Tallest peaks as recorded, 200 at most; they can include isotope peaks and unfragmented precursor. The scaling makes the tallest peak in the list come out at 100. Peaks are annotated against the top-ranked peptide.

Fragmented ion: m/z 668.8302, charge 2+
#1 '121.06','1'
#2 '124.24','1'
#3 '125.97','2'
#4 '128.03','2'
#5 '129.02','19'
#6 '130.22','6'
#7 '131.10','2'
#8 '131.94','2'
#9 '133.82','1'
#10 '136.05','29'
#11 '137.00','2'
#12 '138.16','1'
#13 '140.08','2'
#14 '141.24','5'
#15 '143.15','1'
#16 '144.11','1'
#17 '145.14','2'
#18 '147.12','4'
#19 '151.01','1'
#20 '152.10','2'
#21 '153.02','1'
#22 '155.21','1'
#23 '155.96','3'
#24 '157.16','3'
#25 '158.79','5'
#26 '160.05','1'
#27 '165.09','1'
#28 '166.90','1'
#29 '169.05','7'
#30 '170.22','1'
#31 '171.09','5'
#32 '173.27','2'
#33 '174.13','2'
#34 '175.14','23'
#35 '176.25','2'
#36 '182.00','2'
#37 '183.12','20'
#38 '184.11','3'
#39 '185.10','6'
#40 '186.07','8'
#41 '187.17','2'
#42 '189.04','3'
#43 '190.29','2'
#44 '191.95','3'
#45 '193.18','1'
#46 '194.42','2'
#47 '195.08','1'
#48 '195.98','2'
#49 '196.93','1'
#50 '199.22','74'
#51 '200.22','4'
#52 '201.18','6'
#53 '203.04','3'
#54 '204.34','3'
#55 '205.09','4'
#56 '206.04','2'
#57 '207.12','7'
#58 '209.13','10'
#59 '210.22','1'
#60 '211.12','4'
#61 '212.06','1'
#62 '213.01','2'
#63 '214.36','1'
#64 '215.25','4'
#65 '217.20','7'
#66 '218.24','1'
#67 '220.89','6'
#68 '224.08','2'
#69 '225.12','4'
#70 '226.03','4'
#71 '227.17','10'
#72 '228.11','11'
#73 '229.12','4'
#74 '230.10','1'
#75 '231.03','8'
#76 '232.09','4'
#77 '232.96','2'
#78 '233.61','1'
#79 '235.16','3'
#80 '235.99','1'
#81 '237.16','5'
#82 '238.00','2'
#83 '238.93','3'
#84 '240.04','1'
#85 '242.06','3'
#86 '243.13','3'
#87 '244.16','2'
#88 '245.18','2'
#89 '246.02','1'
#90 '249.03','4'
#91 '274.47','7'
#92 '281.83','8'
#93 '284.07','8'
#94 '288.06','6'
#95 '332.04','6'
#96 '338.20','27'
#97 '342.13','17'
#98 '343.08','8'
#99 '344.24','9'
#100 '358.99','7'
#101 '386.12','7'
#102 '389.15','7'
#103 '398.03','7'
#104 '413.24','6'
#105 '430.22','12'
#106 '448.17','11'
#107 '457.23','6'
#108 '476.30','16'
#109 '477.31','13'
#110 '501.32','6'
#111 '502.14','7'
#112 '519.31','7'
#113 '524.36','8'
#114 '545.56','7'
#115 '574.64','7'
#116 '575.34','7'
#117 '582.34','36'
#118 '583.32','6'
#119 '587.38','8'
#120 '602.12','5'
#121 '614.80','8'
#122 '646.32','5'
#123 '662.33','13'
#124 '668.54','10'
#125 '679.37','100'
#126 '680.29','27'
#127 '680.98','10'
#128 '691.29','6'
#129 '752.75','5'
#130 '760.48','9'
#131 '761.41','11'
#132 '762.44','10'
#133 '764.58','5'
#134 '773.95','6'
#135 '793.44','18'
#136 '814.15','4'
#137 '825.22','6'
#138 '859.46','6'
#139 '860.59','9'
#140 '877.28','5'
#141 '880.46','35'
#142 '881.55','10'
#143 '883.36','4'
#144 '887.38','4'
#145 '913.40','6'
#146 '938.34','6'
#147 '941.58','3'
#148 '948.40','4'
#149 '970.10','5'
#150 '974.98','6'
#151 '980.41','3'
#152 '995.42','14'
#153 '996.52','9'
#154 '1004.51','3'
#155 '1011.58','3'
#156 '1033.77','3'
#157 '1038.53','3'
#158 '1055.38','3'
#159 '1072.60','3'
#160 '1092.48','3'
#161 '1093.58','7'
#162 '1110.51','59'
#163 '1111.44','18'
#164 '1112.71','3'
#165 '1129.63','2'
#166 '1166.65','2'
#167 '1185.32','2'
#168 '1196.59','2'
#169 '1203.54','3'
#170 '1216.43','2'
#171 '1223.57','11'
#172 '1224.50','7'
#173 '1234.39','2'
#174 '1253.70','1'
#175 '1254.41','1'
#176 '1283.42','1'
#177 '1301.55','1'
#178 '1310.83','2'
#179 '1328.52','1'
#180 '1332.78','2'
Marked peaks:
136.05	Imm-Y
157.16	y1-18
175.14	y1
199.22	a2
209.13	b2-18
227.17	b2
338.20	y2
342.13	b3
457.23	b4
582.34	y4
583.32	y4 iso1
662.33	y5-17
679.37	y5
680.29	y5 iso1
793.44	y6
880.46	y7
881.55	y7 iso1
995.42	y8
996.52	y8 iso1
1092.48	y9-18
1110.51	y9
1111.44	y9 iso1
1223.57	y10
1224.50	y10 iso1
Suggested sequence: ILDDSNPPFYR, probability 99%
Chemical formula: C61H89N15O19
Mass error: -0.1 ppm
Explained intensity: 46%
Backbone bonds with an ion: 9 of 10
Source protein: AMP-dependent synthetase and ligase (MSMEI_5255, I7FS83)
Protein's organism: Mycolicibacterium smegmatis
Residues whose order the peaks leave open: P8-F9

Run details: Species sampled: Mycolicibacterium smegmatis. Experimental condition: material: whole cells; medium: Middlebrook 7H9; time: mid-exponential phase (OD600 0.8); genotype: nagA deletion mutant. Proteins were digested with trypsin. Mass spectrometer used: Orbitrap Fusion. Fragments were measured at unit resolution, so match them within 0.5 m/z.